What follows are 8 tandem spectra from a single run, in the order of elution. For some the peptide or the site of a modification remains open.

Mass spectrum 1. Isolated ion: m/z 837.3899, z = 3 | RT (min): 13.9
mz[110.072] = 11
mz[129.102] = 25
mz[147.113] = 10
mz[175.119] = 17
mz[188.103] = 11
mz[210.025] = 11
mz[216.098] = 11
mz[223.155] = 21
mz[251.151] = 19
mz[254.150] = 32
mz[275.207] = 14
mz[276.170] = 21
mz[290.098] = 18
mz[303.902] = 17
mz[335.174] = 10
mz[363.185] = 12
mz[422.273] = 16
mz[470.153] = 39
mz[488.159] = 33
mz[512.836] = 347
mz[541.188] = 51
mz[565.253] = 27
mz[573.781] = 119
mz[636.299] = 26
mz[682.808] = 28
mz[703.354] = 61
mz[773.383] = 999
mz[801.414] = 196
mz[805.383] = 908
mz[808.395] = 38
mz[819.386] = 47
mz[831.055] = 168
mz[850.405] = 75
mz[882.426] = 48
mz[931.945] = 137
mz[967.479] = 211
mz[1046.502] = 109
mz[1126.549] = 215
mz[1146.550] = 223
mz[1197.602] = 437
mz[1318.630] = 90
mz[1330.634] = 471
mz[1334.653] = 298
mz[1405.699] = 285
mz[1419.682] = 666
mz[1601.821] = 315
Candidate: QSSDSAATC[+57.0215]PVAHASSNDTSLFKK via the M+1 peak
Confidence in the match: fairly confident
Calculated mass: 2508.1551 Da | Protein: Group 1 truncated hemoglobin (PPAR00522_LOCUS21162, A0A7S0VKG0) | Residues the ladder does not order: Q1-S2, S3-D4, S5-A6, T8-C9, P10-V11, A14-L21
Peak labels:
y1	147.113
y2	275.207
y3	422.273
y11	1197.602
y12	1334.653
y13	1405.699
y13²⁺	703.354
y15	1601.821
y15²⁺	801.414
y17²⁺	931.945
y18²⁺	967.479
y20²⁺	1046.502
b2	216.098
y1-H2O	129.102
b5-NH3	488.159
a2	188.103
precursor-H2O³⁺	831.055
SSD internal	290.098
H immonium	110.072

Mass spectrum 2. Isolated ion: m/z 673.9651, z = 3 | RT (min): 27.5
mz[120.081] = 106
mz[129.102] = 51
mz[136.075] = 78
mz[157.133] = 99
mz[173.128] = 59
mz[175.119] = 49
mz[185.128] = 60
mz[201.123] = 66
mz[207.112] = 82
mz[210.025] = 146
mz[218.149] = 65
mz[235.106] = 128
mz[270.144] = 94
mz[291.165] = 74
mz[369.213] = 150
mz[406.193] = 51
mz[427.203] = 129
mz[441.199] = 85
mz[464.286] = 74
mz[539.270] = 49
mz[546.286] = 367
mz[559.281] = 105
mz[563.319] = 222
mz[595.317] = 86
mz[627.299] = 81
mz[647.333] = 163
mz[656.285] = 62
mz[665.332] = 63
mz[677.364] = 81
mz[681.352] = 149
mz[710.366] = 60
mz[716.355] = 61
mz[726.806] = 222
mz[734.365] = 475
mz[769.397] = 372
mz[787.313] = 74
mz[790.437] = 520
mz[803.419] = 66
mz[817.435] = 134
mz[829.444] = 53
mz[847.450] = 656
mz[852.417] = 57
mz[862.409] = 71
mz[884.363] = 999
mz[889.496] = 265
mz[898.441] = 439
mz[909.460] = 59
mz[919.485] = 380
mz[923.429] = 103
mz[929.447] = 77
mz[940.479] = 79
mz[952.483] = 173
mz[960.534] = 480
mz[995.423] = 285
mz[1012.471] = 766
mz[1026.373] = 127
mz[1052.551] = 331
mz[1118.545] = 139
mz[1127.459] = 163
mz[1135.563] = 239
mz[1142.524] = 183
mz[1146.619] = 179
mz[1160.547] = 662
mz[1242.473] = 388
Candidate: YAVFSPLDDQPC[+71.0371]ADHDR
Confidence in the match: leaning
Peak labels:
y1	175.119
y3	427.203
y6	787.313
y7	884.363
y9	1127.459
y10	1242.473
y12²⁺	726.806
b2	235.106
b6	665.332
a2	207.112
F immonium	120.081
Y immonium	136.075

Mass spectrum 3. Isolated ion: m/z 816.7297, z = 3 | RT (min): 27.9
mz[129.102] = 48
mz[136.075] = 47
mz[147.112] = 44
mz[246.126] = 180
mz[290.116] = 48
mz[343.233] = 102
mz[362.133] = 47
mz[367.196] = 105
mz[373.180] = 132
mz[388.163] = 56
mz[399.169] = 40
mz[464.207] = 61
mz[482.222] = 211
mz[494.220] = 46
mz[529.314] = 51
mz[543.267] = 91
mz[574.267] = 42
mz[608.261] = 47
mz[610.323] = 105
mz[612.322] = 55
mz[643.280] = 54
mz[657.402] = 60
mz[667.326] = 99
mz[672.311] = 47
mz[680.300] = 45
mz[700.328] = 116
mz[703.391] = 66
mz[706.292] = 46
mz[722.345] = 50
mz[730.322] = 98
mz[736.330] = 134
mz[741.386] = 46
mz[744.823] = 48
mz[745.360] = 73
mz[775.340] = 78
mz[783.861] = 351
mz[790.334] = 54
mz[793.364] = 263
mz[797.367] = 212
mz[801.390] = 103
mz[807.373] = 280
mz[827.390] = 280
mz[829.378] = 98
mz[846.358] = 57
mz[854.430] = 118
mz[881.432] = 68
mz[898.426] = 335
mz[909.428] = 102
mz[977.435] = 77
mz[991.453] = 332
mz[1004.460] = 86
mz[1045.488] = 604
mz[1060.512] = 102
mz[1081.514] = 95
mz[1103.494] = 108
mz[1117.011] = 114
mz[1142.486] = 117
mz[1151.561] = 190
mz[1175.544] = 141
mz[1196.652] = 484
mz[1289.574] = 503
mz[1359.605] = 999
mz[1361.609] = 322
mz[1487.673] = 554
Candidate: C[+57.0215]LNYTNHTVM[+15.9949]PEALEKWPVK via the M+2 peak
Confidence in the match: tentative
Other candidates: C[+57.0215]LNYTN[+0.9840]HTVM[+15.9949]PEALEKWPVK via the M+1 peak [doubtful]
A deamidated peptide is hard to tell from a heavier isotope of the unmodified one.
Peak labels (top candidate):
y1	147.112
y3	343.233
y4	529.314
y5	657.402
y10	1196.652
b3	388.163
b9	1103.494
y1-H2O	129.102
a2	246.126
Y immonium	136.075

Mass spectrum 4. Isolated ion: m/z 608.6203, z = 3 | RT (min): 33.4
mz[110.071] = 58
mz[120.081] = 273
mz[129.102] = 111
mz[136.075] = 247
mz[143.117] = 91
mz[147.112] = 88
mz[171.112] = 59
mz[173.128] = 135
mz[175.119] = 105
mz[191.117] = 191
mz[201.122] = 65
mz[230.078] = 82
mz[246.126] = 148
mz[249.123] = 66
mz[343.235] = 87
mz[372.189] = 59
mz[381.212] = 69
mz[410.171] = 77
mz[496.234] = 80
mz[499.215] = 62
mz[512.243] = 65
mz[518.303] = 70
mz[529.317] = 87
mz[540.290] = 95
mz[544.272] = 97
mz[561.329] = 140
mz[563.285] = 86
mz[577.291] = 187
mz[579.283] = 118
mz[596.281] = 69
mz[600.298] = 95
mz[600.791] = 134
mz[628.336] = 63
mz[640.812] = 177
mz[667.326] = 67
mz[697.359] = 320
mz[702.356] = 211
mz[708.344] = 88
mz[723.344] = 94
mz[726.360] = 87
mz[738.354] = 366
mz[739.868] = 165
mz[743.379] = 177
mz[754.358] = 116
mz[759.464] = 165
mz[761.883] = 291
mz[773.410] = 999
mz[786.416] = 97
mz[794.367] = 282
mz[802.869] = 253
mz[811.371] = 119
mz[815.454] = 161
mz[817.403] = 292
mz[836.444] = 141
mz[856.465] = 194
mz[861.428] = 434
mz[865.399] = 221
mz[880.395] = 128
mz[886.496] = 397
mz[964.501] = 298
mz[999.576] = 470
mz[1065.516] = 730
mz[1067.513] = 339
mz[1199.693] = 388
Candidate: AFEC[+57.0215]IHSIASYYYAK via the M+1 peak
Confidence in the match: confident
Calculated mass: 1821.8396 Da | Protein: Importin N-terminal domain-containing protein (PPAR00522_LOCUS17982, A0A7S0VBW1) | Residues the ladder does not order: A1-F2, C4-H6, S7-I8, S10-Y11, Y13-A14
Peak labels:
y1	147.112
y3	381.212
y4	544.272
y6	794.367
y7	865.399
y9	1065.516
y12²⁺	738.354
y13²⁺	802.869
y1-H2O	129.102
y2-NH3	201.122
a2	191.117
H immonium	110.071
F immonium	120.081
Y immonium	136.075

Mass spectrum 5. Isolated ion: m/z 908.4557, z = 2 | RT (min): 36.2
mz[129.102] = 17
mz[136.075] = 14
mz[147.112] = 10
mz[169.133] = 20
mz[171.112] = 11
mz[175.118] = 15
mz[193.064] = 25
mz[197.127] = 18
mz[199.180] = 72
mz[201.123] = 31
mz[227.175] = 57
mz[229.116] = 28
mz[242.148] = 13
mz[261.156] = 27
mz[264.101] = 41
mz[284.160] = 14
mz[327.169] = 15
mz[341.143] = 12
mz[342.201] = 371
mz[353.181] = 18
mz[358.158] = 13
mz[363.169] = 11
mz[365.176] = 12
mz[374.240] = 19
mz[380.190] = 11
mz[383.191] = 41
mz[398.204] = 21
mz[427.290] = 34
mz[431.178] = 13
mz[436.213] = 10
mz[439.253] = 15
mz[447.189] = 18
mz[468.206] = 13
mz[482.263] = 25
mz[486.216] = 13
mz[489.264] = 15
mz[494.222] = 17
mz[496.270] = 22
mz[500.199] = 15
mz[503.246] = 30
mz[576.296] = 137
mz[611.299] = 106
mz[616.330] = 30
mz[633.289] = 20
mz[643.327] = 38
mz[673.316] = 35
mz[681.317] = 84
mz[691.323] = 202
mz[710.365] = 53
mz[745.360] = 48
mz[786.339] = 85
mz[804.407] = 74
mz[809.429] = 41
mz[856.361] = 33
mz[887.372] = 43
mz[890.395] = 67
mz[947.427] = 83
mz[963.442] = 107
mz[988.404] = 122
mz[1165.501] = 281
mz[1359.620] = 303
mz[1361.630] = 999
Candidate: LIDIPVSNC[+57.0215]LN[+0.9840]SDINK
Confidence in the match: confident
Calculated mass: 1814.9084 Da | Protein: glucose-1-phosphate adenylyltransferase (PPAR00522_LOCUS19356, A0A7S0VIV1) | Residues the ladder does not order: P5-V6, S7-C9
Peak labels:
y1	147.112
y2	261.156
y3	374.240
y4	489.264
y5	576.296
y6	691.323
y7	804.407
y10	1165.501
y12	1361.630
y12²⁺	681.317
b2	227.175
b3	342.201
y1-H2O	129.102
y6-H2O	673.316
a2	199.180
PV-CO internal	169.133
PV internal	197.127
ID-CO internal	201.123
ID internal	229.116
PVS internal	284.160
PVSN internal	398.204
LN[+0.9840]SD internal	431.178
IDIP internal	439.253

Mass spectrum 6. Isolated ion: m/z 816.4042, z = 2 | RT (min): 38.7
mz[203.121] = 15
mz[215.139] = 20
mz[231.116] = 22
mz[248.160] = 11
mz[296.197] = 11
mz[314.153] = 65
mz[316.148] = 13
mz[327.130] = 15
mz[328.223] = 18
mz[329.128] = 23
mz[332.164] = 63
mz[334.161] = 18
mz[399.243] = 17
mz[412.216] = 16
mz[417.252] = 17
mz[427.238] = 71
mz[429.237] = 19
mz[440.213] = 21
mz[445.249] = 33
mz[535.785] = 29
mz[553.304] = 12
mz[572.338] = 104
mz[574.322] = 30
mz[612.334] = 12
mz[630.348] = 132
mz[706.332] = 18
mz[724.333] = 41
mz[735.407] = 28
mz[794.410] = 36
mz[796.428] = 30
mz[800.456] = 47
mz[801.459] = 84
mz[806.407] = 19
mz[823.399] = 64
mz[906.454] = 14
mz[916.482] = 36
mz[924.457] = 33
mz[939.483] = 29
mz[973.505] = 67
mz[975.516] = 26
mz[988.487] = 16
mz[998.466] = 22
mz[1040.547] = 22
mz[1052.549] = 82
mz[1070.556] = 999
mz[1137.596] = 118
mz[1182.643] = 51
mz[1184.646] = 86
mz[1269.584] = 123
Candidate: VSC[+57.0215]FPTGFYPGLSAK via the M+1 peak
Confidence in the match: leaning
Peak labels:
y6	572.338
y7	735.407
y9	939.483
y10	1040.547
y11	1137.596
b3-H2O	329.128

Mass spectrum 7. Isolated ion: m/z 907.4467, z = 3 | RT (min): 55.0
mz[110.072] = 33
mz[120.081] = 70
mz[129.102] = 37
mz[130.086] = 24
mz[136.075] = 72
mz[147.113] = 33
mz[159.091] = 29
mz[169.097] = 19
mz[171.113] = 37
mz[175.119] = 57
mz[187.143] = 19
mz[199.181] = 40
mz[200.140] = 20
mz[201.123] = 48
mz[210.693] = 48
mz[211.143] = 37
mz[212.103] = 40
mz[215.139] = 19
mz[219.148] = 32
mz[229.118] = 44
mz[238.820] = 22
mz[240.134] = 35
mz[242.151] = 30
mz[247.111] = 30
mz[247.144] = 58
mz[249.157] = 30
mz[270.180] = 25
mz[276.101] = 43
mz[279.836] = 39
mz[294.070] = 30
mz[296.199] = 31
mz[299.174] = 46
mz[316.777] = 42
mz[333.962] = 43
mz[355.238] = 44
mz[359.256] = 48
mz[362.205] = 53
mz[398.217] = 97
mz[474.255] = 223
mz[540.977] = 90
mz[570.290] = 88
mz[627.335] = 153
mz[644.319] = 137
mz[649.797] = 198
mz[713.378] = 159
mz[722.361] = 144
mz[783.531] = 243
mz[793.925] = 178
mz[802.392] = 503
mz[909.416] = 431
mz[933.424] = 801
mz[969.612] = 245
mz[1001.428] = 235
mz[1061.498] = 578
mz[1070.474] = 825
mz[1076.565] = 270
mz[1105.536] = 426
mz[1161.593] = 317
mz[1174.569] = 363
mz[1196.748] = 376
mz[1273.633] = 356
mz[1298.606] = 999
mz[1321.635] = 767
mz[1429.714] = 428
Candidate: IFHPETSEEVEVFLQMASGFHQR via the M+2 peak
Confidence in the match: fairly confident
Calculated mass: 2717.2908 Da | Protein: FAD-binding PCMH-type domain-containing protein (PPAR00522_LOCUS5115, A0A7S0UPY4) | Residues the ladder does not order: I1-H3, P4-E9, V10-E11, A17-S18, G19-Q22
Peak labels:
y1	175.119
y5	644.319
y7	802.392
y8	933.424
y9	1061.498
y10	1174.569
y11	1321.635
b3	398.217
b9	1070.474
b11	1298.606
b11²⁺	649.797
EV-CO internal	201.123
VF-CO internal	219.148
EV internal	229.118
LQ internal	242.151
VF internal	247.144
H immonium	110.072
F immonium	120.081

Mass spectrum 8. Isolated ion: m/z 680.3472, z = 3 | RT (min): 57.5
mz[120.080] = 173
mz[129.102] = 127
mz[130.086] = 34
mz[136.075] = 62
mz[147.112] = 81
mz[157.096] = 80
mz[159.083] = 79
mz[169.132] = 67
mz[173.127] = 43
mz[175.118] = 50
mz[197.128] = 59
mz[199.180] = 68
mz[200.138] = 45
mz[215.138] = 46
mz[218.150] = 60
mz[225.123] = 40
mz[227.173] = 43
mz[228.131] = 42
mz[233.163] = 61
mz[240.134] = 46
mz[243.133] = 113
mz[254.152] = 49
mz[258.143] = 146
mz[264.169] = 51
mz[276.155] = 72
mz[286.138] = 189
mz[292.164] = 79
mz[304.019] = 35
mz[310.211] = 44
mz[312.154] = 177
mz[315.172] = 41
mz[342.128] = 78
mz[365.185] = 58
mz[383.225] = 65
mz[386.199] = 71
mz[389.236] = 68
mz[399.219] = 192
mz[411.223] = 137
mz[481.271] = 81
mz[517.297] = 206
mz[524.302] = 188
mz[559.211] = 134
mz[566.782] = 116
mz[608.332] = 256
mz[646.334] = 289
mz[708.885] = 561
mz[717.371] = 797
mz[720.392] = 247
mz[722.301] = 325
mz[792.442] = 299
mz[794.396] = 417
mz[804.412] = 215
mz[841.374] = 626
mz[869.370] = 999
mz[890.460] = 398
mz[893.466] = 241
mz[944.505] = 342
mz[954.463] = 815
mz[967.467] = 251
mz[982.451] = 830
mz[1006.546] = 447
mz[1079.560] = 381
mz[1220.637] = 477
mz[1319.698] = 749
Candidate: ASLQDANFLINLAELQEK with a sodium ion in place of a proton (+21.982 Da); the site is not settled
Confidence in the match: fairly confident
Protein: ACT domain-containing protein (PPAR00522_LOCUS12570, A0A7S0V0Y4)
Peak labels:
y1	147.112
y2	276.155
y4	517.297
y5	646.334
y6	717.371
y8	944.505
b7	722.301
b8	869.370
b9	982.451
y1-H2O	129.102
y1-NH3	130.086
y2-H2O	258.143
y3-H2O	386.199
b3-H2O	254.152
a8	841.374
a9	954.463
F immonium	120.080

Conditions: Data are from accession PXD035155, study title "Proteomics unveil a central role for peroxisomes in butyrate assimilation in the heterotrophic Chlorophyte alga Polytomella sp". Species sampled: Polytomella sp. SAG 198.80. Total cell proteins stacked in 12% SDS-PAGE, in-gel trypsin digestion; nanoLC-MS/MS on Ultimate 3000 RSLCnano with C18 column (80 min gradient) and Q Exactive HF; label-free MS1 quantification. Conditions of this sample: strain: SAG 198.80; material: cells; medium: HBP medium with butyrate (1 gC/L); time: exponential growth phase. Protease used: trypsin. The spectra were recorded on Q Exactive HF.